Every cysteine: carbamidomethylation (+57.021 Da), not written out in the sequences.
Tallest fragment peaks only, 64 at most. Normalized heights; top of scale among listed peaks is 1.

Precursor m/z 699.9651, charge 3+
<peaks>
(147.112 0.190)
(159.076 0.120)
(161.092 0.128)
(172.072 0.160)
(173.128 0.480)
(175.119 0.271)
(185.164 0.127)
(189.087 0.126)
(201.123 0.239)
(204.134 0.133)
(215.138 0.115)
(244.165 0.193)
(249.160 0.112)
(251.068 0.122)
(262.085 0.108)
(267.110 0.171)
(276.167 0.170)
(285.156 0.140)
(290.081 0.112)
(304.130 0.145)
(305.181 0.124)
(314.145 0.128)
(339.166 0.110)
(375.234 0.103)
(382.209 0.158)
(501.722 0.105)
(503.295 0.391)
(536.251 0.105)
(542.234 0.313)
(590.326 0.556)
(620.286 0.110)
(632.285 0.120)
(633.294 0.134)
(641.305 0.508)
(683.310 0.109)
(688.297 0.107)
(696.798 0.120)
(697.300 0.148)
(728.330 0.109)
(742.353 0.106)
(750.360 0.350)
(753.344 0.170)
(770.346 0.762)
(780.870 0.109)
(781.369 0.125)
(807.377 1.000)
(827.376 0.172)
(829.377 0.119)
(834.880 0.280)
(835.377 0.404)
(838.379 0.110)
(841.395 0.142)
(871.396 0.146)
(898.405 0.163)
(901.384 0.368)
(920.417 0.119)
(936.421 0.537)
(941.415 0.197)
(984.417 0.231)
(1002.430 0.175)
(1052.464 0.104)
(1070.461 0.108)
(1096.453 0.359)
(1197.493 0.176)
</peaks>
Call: HEFQVEMTCEGCSGAVTR (confidence 0.99)
Molecular formula: C84H132N26O31S3; Mass error: +1.0 ppm; Cleavages seen: 14 of 17; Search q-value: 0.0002; Observed mass: 2096.873 Da; Order taken from the database: H1-E2, F3-Q4, G14-A15
Ion assignments:
<peaks>
(147.112 0.190) [?]
(159.076 0.120) [?]
(161.092 0.128) [?]
(172.072 0.160) [?]
(173.128 0.480) [int(VT-CO)]
(175.119 0.271) [y1]
(185.164 0.127) [?]
(189.087 0.126) [?]
(201.123 0.239) [int(VT)]
(204.134 0.133) [?]
(215.138 0.115) [?]
(244.165 0.193) [?]
(249.160 0.112) [?]
(251.068 0.122) [?]
(262.085 0.108) [int(TC)]
(267.110 0.171) [b2]
(276.167 0.170) [y2]
(285.156 0.140) [?]
(290.081 0.112) [int(CE)]
(304.130 0.145) [?]
(305.181 0.124) [?]
(314.145 0.128) [?]
(339.166 0.110) [?]
(375.234 0.103) [y3]
(382.209 0.158) [?]
(501.722 0.105) [b8(2+)]
(503.295 0.391) [y5]
(536.251 0.105) [?]
(542.234 0.313) [b4]
(590.326 0.556) [y6]
(620.286 0.110) [?]
(632.285 0.120) [?]
(633.294 0.134) [?]
(641.305 0.508) [b5]
(683.310 0.109) [?]
(688.297 0.107) [?]
(696.798 0.120) [?]
(697.300 0.148) [?]
(728.330 0.109) [?]
(742.353 0.106) [a6]
(750.360 0.350) [y7]
(753.344 0.170) [?]
(770.346 0.762) [b6]
(780.870 0.109) [?]
(781.369 0.125) [?]
(807.377 1.000) [y8]
(827.376 0.172) [?]
(829.377 0.119) [?]
(834.880 0.280) [?]
(835.377 0.404) [?]
(838.379 0.110) [?]
(841.395 0.142) [?]
(871.396 0.146) [?]
(898.405 0.163) [?]
(901.384 0.368) [b7]
(920.417 0.119) [?]
(936.421 0.537) [y9]
(941.415 0.197) [?]
(984.417 0.231) [b8-H2O]
(1002.430 0.175) [b8]
(1052.464 0.104) [?]
(1070.461 0.108) [?]
(1096.453 0.359) [y10]
(1197.493 0.176) [y11]
</peaks>
Probably mixed in: AANGLYIEGHQNGSFCATGK/3 at m/z 698.99, with 147.11 -> y1; 204.13 -> y2; 305.18 -> y3; 314.15 -> b4; 536.25 -> y5; 827.38 -> y8; 941.42 -> y9

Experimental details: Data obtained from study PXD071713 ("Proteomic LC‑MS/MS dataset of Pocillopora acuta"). Sample source (organism): Pocillopora acuta. Proteins were digested with trypsin. Instrument: Q Exactive HF (fragmentation by HCD).